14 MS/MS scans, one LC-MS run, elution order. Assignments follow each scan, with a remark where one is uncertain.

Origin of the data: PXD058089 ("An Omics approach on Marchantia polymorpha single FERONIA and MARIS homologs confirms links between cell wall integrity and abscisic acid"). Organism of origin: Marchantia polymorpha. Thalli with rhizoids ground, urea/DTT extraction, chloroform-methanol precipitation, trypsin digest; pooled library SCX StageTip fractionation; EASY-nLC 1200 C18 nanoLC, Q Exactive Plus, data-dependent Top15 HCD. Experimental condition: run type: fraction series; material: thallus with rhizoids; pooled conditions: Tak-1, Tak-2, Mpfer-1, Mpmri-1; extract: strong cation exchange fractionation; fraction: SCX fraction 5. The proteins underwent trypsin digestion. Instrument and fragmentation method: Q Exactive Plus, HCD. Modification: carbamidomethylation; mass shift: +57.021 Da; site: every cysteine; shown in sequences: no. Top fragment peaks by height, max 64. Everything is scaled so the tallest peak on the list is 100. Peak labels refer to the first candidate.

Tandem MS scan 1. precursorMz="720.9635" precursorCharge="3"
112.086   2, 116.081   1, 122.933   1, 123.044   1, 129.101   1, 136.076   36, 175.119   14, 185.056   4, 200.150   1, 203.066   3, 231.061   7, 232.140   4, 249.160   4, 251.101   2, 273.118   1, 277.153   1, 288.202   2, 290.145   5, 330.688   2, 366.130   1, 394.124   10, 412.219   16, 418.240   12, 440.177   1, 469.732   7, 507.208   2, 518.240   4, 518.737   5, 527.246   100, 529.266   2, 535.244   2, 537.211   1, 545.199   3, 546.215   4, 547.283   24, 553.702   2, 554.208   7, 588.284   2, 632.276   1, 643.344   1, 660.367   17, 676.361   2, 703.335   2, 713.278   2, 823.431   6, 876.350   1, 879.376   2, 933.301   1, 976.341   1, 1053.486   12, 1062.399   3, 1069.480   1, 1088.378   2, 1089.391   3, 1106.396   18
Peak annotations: no ion series assigned
Best match: unidentified

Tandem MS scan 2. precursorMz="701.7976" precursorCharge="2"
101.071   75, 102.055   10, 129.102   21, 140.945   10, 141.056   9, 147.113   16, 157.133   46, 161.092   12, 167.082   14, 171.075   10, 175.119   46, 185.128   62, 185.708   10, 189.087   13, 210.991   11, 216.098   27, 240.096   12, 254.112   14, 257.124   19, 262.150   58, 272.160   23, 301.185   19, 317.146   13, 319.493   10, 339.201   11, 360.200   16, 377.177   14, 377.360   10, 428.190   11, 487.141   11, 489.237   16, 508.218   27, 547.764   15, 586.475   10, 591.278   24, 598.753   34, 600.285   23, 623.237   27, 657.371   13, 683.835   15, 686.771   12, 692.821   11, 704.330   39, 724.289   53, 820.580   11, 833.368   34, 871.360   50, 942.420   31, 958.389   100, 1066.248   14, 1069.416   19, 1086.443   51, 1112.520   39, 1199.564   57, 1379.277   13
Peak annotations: y(1) 175.119, y(2) 262.150, y(3) 377.177, y(4) 508.218, y(5) 623.237, y(6) 724.289, y(7) 871.360, y(8) 958.389, y(9) 1086.443, b(2) 189.087, b(3) 317.146, y(9)-NH3 1069.416, y(10)-H2O²⁺ 598.753, b(2)-H2O 171.075, a(2) 161.092, imm(Q) 101.071
Best match: TSQQSFTDMDSR
Chance of being right: 99%
Runners-up: none

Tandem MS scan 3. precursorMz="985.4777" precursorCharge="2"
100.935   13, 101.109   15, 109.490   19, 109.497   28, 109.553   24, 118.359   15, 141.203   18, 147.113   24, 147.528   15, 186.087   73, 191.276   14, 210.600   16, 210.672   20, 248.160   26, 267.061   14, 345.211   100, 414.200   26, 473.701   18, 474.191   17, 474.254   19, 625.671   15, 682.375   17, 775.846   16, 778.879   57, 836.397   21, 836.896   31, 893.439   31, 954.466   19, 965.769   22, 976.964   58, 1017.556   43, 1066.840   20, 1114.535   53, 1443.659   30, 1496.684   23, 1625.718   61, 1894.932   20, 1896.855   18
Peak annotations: y(1) 147.113, y(2) 248.160, y(3) 345.211, y(4) 474.254, y(9) 1114.535, y(12) 1443.659, y(13)²⁺ 778.879, y(14)²⁺ 836.397, b(2) 186.087, b(4) 414.200, b(13) 1496.684, b(14) 1625.718, y(16)-H2O 1894.932, precursor-NH3²⁺ 976.964, imm(K) 101.109, y(14)²⁺ isotope 836.896
Best match: GQIDLNSQPEREEEPTK
Chance of being right: 99%
Runners-up: none

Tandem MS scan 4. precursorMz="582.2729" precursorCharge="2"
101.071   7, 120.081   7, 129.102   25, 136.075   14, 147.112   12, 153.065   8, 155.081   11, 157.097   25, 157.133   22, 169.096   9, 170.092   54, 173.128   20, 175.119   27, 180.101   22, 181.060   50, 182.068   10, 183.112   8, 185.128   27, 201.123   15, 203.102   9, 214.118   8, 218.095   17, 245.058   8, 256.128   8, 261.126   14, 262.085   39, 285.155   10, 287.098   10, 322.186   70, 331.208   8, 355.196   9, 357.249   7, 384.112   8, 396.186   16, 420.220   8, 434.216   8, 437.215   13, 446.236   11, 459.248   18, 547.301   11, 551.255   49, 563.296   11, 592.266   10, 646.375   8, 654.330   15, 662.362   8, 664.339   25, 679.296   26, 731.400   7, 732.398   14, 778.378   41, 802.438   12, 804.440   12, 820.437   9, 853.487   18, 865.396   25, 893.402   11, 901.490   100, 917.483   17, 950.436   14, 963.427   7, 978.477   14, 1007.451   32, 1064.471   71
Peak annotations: y(1) 175.119, y(2) 322.186, y(3) 437.215, y(4) 551.255, y(5) 664.339, y(6) 778.378, y(7) 893.402, y(8) 950.436, y(9) 1007.451, y(10) 1064.471, b(2) 157.097, b(3) 214.118, a(2) 129.102, int GDN 287.098, imm(F) 120.081
Best match: VGGGDNLNDFR
Chance of being right: 90%
Runners-up: none
Probable co-eluting peptide: NMPGTVIAM[Oxidation]GR (2+), giving y(5) 563.296, y(6) 662.362, y(8) 820.437, y(9) 917.483

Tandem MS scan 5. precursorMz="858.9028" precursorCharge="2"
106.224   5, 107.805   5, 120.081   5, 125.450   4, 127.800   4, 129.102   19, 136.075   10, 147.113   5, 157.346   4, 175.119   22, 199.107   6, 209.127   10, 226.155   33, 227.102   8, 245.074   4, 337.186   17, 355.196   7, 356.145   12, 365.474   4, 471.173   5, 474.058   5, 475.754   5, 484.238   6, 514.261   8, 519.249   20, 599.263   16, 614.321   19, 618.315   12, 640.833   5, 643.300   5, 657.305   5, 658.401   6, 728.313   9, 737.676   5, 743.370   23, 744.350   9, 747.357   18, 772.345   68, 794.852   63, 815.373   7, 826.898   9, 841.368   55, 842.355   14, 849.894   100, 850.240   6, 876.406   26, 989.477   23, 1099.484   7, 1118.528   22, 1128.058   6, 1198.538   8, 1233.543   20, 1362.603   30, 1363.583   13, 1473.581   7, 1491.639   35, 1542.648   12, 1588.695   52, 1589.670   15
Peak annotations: y(1) 175.119, y(4) 519.249, y(5) 618.315, y(6) 747.357, y(7) 876.406, y(8) 989.477, y(9) 1118.528, y(10) 1233.543, y(11) 1362.603, y(12) 1491.639, y(13) 1588.695, y(13)²⁺ 794.852, b(2) 226.155, b(3) 355.196, b(4) 484.238, b(5) 599.263, b(6) 728.313, b(9) 1099.484, b(10) 1198.538, b(11)²⁺ 643.300, b(2)-NH3 209.127, b(3)-H2O 337.186, precursor-H2O²⁺ 849.894, int PE-CO 199.107, int PE 227.102, int ED 245.074, int PEE 356.145, int PEED 471.173
Best match: KPEEDELEEVSQER
Chance of being right: 99%
Runners-up: none

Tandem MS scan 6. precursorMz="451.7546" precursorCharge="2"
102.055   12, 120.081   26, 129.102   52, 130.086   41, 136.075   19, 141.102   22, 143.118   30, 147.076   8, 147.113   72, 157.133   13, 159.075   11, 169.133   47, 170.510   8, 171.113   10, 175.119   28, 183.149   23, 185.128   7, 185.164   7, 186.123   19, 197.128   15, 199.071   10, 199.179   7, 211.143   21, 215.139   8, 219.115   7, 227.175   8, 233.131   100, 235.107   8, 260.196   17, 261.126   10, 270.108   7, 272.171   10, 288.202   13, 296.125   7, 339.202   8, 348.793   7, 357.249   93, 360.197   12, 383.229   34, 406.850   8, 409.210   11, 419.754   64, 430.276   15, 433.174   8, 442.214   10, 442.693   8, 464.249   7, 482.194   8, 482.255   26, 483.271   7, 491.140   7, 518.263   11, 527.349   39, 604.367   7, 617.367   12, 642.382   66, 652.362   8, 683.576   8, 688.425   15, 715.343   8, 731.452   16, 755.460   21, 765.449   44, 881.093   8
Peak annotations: y(1) 147.113, y(2) 260.196, y(3) 357.249, y(5) 527.349, y(6) 642.382, y(7) 755.460, b(2) 261.126, b(4) 433.174, y(1)-H2O 129.102, y(1)-NH3 130.086, b(2)-CH4SO 197.128, a(2) 233.131, precursor-CH4SO²⁺ 419.754
Best match: M[Oxidation]IDGLPLK
Chance of being right: 99%
Runners-up: none

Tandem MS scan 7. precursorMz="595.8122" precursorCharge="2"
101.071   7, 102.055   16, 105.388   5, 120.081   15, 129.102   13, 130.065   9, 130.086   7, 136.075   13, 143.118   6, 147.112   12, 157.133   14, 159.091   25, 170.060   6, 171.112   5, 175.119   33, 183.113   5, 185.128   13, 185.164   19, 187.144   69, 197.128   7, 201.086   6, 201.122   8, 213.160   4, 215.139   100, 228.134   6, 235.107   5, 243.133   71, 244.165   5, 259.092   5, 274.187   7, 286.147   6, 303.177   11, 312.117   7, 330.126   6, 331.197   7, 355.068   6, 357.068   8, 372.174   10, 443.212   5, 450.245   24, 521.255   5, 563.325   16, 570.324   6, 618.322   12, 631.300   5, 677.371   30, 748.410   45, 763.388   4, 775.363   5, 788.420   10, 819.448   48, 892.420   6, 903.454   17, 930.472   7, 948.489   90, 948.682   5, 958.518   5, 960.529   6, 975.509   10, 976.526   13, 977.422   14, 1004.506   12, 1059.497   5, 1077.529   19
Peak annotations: y(1) 175.119, y(2) 303.177, y(3) 450.245, y(4) 563.325, y(5) 677.371, y(6) 748.410, y(7) 819.448, y(8) 948.489, y(9) 1077.529, b(2) 243.133, b(3) 372.174, b(4) 443.212, y(2)-NH3 286.147, y(8)-H2O 930.472, a(2) 215.139, int EA 201.086, int NL 228.134, int EE 259.092, int EEA-H2O 312.117, int EEA 330.126, imm(Q) 101.071, imm(E) 102.055, imm(F) 120.081
Best match: LEEAANLFQR
Chance of being right: 99%
Runners-up: none

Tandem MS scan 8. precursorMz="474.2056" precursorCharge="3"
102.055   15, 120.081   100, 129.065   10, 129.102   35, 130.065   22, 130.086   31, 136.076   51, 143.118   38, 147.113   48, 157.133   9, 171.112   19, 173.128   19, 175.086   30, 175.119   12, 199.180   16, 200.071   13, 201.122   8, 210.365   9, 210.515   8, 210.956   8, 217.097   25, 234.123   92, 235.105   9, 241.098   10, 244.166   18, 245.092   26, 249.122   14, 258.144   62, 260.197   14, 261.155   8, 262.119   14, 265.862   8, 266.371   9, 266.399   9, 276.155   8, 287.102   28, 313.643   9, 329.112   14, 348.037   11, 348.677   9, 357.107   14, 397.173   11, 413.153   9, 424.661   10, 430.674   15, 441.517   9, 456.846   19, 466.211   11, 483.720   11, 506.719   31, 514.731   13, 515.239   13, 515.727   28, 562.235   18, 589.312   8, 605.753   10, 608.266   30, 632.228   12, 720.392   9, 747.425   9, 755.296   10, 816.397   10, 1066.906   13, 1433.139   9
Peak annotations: no ion series assigned
Best match: not identified

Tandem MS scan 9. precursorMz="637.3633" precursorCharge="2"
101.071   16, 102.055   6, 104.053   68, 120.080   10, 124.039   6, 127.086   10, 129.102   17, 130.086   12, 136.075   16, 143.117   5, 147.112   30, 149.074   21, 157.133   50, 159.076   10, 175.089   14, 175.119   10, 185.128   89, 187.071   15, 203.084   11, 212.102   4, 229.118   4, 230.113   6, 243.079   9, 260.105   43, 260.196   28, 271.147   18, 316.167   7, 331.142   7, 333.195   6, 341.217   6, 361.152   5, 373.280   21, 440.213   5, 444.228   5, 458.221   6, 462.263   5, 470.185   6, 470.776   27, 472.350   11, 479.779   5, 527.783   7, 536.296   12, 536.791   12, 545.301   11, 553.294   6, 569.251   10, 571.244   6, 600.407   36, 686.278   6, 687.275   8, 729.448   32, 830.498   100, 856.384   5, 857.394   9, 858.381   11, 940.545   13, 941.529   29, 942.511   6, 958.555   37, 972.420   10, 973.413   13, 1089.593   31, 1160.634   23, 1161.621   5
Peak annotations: y(1) 147.112, y(2) 260.196, y(3) 373.280, y(4) 472.350, y(6) 600.407, y(7) 729.448, y(8) 830.498, y(9) 958.555, y(9)²⁺ 479.779, y(10) 1089.593, y(10)²⁺ 545.301, y(11) 1160.634, b(2) 185.128, b(3) 316.167, b(4) 444.228, y(1)-H2O 129.102, y(1)-NH3 130.086, y(9)-H2O 940.545, y(9)-NH3 941.529, y(9)-H2O²⁺ 470.776, y(10)-H2O²⁺ 536.296, y(10)-NH3²⁺ 536.791, a(2) 157.133, int EG-CO 159.076, int AM-CO 175.089, int EG 187.071, int AM 203.084, int QT-H2O 212.102, int QT 230.113, int MQ 260.105, int AMQ 331.142, int GAVI 341.217, int MQT 361.152, imm(Q) 101.071, imm(E) 102.055, imm(M) 104.053
Best match: IAMQTEGAVILK
Chance of being right: 99%
Runners-up: none

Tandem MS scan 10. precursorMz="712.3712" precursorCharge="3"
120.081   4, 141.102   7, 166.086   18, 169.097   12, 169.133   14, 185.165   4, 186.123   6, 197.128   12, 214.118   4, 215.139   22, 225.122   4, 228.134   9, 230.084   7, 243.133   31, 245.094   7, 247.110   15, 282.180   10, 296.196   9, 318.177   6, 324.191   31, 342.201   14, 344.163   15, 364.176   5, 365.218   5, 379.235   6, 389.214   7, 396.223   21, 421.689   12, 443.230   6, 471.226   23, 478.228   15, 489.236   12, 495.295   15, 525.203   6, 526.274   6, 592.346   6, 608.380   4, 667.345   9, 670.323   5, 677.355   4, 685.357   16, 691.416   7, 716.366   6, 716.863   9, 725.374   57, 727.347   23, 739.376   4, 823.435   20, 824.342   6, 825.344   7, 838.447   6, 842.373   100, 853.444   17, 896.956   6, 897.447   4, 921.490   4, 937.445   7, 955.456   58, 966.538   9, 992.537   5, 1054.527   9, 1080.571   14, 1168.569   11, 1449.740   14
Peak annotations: no ion series assigned
Best match: no reliable match

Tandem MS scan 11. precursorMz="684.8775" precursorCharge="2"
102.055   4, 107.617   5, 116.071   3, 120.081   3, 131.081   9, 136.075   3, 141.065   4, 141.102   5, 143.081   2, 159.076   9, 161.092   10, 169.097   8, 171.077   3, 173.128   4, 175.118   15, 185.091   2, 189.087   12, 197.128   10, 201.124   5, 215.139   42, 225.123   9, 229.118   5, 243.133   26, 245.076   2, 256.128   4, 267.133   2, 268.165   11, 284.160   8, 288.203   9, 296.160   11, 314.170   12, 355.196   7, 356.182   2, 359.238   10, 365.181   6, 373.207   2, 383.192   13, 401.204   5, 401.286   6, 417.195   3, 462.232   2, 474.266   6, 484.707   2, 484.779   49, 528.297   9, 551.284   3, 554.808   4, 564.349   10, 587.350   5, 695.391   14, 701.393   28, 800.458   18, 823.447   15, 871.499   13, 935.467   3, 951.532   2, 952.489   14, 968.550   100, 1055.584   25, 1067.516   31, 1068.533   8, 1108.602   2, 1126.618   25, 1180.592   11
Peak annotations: y(1) 175.118, y(2) 288.203, y(3) 359.238, y(4) 474.266, y(5) 587.350, y(6) 701.393, y(7) 800.458, y(8) 871.499, y(9) 968.550, y(9)²⁺ 484.779, y(10) 1055.584, y(10)²⁺ 528.297, y(11) 1126.618, b(2) 243.133, b(3) 314.170, b(4) 401.204, y(9)-NH3 951.532, y(11)-H2O 1108.602, y(11)-H2O²⁺ 554.808, b(2)-H2O 225.123, b(3)-H2O 296.160, b(4)-H2O 383.192, b(6)-H2O 551.284, a(1) 102.055, a(2) 215.139, a(4) 373.207, int AS-CO 131.081, int AS-H2O 141.065, int PA-CO 141.102, int AS 159.076, int PA 169.097, int SP 185.091, int LD-CO 201.124, int LD 229.118, int ASP 256.128, int PAV 268.165, int SPAV 355.196
Best match: ELASPAVNLDALR
Chance of being right: 99%
Runners-up: none

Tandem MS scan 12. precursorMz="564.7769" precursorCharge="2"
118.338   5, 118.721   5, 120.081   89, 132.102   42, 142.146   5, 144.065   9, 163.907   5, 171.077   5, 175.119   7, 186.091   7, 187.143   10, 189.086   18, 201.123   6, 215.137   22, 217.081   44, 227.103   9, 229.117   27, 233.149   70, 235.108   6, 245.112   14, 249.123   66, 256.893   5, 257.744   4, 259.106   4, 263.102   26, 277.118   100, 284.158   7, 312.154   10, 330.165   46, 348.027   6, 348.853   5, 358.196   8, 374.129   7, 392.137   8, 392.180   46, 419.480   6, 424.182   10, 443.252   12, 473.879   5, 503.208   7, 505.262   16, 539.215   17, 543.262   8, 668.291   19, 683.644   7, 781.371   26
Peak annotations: no ion series assigned
Best match: no peptide assigned

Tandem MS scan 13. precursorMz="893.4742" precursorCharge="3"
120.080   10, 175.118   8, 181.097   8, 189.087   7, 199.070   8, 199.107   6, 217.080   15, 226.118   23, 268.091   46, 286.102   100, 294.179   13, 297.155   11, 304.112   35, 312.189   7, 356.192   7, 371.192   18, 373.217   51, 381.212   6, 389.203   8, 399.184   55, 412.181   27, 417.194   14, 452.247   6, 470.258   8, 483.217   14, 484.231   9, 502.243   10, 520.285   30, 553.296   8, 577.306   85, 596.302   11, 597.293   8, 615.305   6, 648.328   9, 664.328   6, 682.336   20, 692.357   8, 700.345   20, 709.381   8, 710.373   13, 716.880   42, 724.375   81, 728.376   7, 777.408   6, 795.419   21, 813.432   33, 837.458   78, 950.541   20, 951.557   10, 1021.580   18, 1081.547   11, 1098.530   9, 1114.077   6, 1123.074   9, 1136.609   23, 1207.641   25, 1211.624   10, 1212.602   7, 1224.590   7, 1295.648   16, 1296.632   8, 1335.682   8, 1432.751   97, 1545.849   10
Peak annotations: no ion series assigned
Best match: no peptide assigned

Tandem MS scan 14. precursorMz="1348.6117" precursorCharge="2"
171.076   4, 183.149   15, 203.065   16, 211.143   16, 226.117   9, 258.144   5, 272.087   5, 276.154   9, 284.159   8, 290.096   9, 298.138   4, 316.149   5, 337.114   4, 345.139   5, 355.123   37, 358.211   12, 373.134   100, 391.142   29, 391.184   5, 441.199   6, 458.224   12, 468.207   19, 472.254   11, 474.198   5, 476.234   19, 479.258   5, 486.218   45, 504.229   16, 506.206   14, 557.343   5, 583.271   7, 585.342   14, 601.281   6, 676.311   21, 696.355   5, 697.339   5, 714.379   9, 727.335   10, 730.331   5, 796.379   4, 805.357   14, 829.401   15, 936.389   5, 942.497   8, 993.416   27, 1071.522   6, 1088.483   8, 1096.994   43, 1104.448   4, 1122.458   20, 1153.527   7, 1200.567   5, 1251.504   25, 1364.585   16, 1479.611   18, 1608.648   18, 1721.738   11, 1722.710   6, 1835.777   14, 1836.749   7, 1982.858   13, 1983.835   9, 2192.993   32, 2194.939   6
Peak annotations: y(2) 276.154, y(3) 391.184, y(4) 506.206, y(6) 676.311, y(7) 805.357, y(8) 936.389, y(9) 993.416, y(10) 1122.458, y(11) 1251.504, y(12) 1364.585, y(13) 1479.611, y(14) 1608.648, y(15) 1721.738, y(16) 1835.777, y(17) 1982.858, y(19) 2192.993, y(19)²⁺ 1096.994, y(20)²⁺ 1153.527, b(2) 203.065, b(3) 290.096, b(4) 391.142, b(5) 504.229, b(6) 601.281, y(2)-H2O 258.144, y(10)-H2O 1104.448, y(19)-NH3²⁺ 1088.483, b(3)-H2O 272.087, b(4)-H2O 373.134, b(5)-H2O 486.218, b(6)-H2O 583.271, b(7)-H2O 696.355, b(10)-NH3 1071.522, b(11)-NH3 1200.567, a(5) 476.234, int IP-CO 183.149, int IP 211.143, int PIF 358.211, int PIFN 472.254, int PIFNL 585.342, int PIFNLE 714.379
Best match: SDSTIPIFNLEDIEEGMEGLDDEK
Chance of being right: 99%
Runners-up: none